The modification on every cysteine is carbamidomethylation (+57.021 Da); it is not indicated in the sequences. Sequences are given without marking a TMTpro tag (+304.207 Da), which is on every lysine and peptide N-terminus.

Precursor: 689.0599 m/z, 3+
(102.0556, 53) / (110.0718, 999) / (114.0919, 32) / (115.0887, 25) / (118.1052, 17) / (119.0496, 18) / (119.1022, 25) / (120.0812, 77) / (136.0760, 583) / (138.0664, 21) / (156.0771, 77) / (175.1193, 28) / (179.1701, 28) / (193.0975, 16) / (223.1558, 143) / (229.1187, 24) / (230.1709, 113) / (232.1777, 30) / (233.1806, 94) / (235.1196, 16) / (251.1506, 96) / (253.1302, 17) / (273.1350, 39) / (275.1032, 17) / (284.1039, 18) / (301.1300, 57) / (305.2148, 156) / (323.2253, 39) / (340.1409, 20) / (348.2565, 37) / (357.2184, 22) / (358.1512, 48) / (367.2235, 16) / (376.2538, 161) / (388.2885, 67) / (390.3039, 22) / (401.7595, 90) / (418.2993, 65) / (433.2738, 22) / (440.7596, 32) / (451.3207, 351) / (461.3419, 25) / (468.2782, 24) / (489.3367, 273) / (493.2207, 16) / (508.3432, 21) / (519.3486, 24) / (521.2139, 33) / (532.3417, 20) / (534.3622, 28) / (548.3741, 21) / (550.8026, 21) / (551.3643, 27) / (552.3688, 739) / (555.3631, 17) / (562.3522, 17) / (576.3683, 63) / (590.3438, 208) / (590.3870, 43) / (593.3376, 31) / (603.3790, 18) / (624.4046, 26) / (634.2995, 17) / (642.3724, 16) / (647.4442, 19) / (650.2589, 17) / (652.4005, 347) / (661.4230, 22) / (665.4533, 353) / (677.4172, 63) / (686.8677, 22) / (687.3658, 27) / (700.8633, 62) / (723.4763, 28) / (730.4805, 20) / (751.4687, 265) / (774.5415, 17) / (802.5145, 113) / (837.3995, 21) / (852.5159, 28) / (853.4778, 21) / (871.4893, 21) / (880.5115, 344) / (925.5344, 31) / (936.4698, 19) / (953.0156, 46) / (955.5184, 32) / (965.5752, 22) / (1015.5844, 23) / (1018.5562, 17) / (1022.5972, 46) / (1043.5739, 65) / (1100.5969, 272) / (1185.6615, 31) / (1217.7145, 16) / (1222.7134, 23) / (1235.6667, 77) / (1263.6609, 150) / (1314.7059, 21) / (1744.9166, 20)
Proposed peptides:
1) AIYVEYGYHITK, 99%
Mods: only the fixed ones
Share of listed intensity explained: 76%
Bonds covered: 11 of 11
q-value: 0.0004
Observed mass: 2064.158 Da
Peak labels:
m/z 451.32: y1 +K
m/z 552.37: y2 +T
m/z 665.45: y3 +I
m/z 802.51: y4 +H
m/z 401.76: y4²⁺
m/z 965.58: y5 +Y
m/z 1022.60: y6 +G
m/z 1185.66: y7 +Y
m/z 593.34: y7²⁺
m/z 1314.71: y8 +E
m/z 376.25: b1 +A
m/z 489.34: b2 +I
m/z 652.40: b3 +Y
m/z 751.47: b4 +V
m/z 880.51: b5 +E
m/z 1043.57: b6 +Y
m/z 1100.60: b7 +G
m/z 1263.66: b8 +Y
m/z 700.86: b9²⁺ +H
m/z 534.36: y2-H2O
m/z 647.44: y3-H2O
m/z 348.26: a1
m/z 461.34: a2
m/z 624.40: a3
m/z 723.48: a4
m/z 852.52: a5
m/z 1015.58: a6
m/z 1235.67: a8
m/z 223.16: internal HI-CO
m/z 229.12: internal VE
m/z 251.15: internal HI
m/z 273.14: internal YH-CO
m/z 301.13: internal YH
m/z 358.15: internal GYH
m/z 521.21: internal YGYH
m/z 102.06: immonium E
m/z 110.07: immonium H
m/z 136.08: immonium Y
m/z 305.21: tag ion

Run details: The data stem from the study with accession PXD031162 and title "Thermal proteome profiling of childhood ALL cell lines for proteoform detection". Source organism: Homo sapiens. The sample: material: cells; health: childhood B cell precursor acute lymphoblastic leukemia; extract: soluble protein after heat treatment; fraction: 55. Cleaved with trypsin. Spectra from Q Exactive HF, fragmentation method HCD.